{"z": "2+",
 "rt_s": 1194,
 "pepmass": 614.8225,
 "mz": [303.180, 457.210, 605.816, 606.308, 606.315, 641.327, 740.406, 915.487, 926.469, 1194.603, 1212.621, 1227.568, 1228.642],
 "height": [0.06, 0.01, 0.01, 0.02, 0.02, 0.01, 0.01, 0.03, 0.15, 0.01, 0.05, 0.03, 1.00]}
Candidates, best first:
- RGNELAVADQR	90%
Formula: C49H85N19O18
Monoisotopic mass: 1227.6320 Da
Matched intensity: 91%
Backbone bonds with an ion: 4 of 10
Order not fixed by the main ion series: R1-E4, L5-A6, A8-D9, Q10-R11
Assignments: 303.180: y2 | 457.210: b4 | 605.816: prec-H2O++ | 606.308: prec-NH3++ | 641.327: b6 | 740.406: b7 | 926.469: b9 | 1228.642: prec

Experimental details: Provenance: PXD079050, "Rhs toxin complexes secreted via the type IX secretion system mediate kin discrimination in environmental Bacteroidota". The sample comes from Chryseobacterium nematophagum. Overnight culture supernatants were filtered and proteins precipitated with TCA, then digested with trypsin by FASP. Peptides were run by nanoLC on a C18 Aurora column coupled to a timsTOF HT in DDA-PASEF mode. Proteolysis: trypsin. Measurements were performed with timsTOF HT as the instrument.